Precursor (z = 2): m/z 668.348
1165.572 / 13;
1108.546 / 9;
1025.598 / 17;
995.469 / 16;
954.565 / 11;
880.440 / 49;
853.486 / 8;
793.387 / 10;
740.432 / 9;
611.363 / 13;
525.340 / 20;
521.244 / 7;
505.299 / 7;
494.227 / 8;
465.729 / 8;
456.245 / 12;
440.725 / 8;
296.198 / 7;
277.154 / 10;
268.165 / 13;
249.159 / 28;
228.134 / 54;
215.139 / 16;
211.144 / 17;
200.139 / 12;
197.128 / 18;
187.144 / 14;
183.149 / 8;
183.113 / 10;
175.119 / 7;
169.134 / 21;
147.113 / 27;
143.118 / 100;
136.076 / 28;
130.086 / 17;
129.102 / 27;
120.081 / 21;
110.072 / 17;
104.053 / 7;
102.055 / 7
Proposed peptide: [+57.0215]-LGLDPYDTTGVK
Conf.: high
Modifications: carbamidomethylation on the N-terminus; Formula: C59H94N14O21; Theoretical neutral mass: 1334.6718 Da; Measured neutral mass: 1334.681 Da; Residues whose order the peaks leave open: P5-D7, T8-V11
Identified fragments:
  143.118 a1
  228.134 b2
  880.440 y8
  136.076 imm. Y
  129.102 y1-H2O
  147.113 y1
  130.086 y1-NH3
  995.469 y9
  1165.572 y11
  456.245 b4
  200.139 a2
  1108.546 y10
  440.725 y8^2
  505.299 y5

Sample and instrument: Sample species: Nematostella vectensis. Protein cleavage by trypsin. For these measurements the instrument was Q Exactive and fragmentation was done by HCD.